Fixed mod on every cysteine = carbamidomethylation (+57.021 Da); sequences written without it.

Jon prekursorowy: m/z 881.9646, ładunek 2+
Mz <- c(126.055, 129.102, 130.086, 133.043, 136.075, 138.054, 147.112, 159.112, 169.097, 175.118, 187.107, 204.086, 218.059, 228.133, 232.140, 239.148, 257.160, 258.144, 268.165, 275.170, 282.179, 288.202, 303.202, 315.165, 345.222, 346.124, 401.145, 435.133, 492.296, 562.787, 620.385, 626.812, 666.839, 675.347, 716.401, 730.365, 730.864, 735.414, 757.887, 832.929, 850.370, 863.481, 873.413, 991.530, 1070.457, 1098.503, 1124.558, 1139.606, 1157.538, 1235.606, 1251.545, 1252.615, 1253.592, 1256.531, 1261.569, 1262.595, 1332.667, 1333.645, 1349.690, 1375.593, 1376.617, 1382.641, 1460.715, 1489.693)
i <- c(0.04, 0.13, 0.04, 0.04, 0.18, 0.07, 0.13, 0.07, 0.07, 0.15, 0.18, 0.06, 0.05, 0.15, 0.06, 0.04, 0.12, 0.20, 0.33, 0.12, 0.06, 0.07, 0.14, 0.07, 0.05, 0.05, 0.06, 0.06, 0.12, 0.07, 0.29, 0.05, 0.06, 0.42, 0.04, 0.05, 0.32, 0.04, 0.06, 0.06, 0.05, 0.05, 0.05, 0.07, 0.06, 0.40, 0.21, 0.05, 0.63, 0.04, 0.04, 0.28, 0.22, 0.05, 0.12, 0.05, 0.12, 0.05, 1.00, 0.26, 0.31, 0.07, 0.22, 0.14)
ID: VSVQPNFQQDKFLGR
Posterior probability: 99%
Alternative assignments: none close
Molecular formula: C79H123N23O23; Matched intensity: 45%; Backbone bonds with an ion: 10 of 14; Species: Homo sapiens; Neutral mass: 1761.915 Da
Assigned peaks: 1349.690 = y11, 675.347 = y11^2, 268.165 = b3-H2O, 730.864 = y12-NH3^2, 620.385 = y5, 1460.715 = y12-NH3, 187.107 = b2, 228.133 = internal-VQ, 175.118 = y1, 1332.667 = y11-NH3, 492.296 = y4, 315.165 = internal-SVQ, 991.530 = y8, 159.112 = a2, 169.097 = b2-H2O, 757.887 = b13-NH3^2, 232.140 = y2, 666.839 = y11-NH3^2, 345.222 = y3, 730.365 = y12-H2O^2, 863.481 = y7, 1235.606 = y10-NH3, 735.414 = y6

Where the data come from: The sample was obtained from Homo sapiens. Sample conditions: material: urine; method: MStern blot, Q Exactive, 75 min gradient, DDA. The technique used to fragment the peptides was HCD.